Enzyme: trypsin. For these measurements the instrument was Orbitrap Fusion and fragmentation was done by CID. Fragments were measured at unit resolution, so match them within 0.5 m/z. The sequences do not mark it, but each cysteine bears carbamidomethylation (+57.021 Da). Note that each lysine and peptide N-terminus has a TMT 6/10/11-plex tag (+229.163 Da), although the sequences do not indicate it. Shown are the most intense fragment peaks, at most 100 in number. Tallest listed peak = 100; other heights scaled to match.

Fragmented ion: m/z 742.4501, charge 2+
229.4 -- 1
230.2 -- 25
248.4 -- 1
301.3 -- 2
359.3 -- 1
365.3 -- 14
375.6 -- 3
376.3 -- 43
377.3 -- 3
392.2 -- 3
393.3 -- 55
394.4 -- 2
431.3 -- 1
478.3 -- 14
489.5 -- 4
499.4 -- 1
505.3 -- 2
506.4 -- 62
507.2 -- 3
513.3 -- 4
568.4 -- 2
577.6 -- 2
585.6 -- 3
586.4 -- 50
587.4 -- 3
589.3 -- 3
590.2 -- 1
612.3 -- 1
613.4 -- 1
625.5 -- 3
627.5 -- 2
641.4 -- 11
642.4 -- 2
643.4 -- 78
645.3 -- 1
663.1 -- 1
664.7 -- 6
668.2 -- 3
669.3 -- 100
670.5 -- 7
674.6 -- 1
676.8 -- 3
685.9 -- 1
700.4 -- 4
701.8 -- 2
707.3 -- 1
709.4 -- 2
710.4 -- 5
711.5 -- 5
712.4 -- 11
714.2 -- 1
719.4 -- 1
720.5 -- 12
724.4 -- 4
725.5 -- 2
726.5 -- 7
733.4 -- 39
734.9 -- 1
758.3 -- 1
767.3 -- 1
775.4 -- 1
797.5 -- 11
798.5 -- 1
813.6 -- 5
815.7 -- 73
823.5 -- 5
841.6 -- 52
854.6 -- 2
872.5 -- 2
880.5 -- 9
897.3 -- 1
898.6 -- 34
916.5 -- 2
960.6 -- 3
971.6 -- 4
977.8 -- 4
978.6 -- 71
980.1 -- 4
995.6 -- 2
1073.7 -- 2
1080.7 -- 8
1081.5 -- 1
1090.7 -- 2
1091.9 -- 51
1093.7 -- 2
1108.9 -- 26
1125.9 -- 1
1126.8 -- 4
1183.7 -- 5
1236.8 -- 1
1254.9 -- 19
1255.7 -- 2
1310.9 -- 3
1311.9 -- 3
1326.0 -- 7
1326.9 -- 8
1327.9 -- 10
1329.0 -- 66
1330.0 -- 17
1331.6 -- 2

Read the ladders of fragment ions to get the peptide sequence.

With a charge of 2+, the precursor at m/z 742.4501 amounts to 1482.886 Da as a neutral molecule.

y series, read from the C-terminus, beginning at water plus a proton (19.018):
y1 376.3: +357.3 = K(+229.16)
y2 489.5: +113.2 = L/I
y3 586.4: +96.9 = P
y4 643.4: +57.0 = G
y6 815.7: +172.3 = a gap that may be A + T, or D + G (this step gives no order)
y7 978.6: +162.9 = Y
y8 1091.9: +113.3 = L/I
Whole peptide (MH+) minus the last y ion: 392.0 = Y with the terminal +229.16

b ladder from the N-terminus, baseline proton = 1.007:
b1 393.3: +392.3 = Y with the terminal +229.16
b2 506.4: +113.1 = L/I
b3 669.3: +162.9 = Y
b5 841.6: +172.3 = a gap that may be A + T, or D + G (this step gives no order)
b6 898.6: +57.0 = G
b7 995.6: +97.0 = P
b8 1108.9: +113.3 = L/I
Spacing between the final b ion and MH+ minus water: 357.0 = K(+229.16)

From these steps alone: YLY<172.3>GPLK. L is written for L/I.

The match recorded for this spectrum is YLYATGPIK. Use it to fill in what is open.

172.3 = AT (calculated 172.085)
Its calculated mass is 1482.885 Da, and the precursor gives 1482.886.

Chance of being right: 99%
Peaks accounted for: 376.3 -> y1, 489.5 -> y2, 586.4 -> y3, 643.4 -> y4, 815.7 -> y6, 978.6 -> y7, 1091.9 -> y8, 393.3 -> b1, 506.4 -> b2, 669.3 -> b3, 841.6 -> b5, 898.6 -> b6, 995.6 -> b7, 1108.9 -> b8, 568.4 -> y3-H2O, 625.5 -> y4-H2O, 726.5 -> y5-H2O, 797.5 -> y6-H2O, 960.6 -> y7-H2O, 823.5 -> b5-H2O, 880.5 -> b6-H2O, 365.3 -> a1, 478.3 -> a2, 641.4 -> a3, 712.4 -> a4, 813.6 -> a5, 1080.7 -> a8, 733.4 -> p-H2O^2+, 377.3 -> y1 isotope, 394.4 -> b1 isotope, 507.2 -> b2 isotope, 587.4 -> y3 isotope, 670.5 -> b3 isotope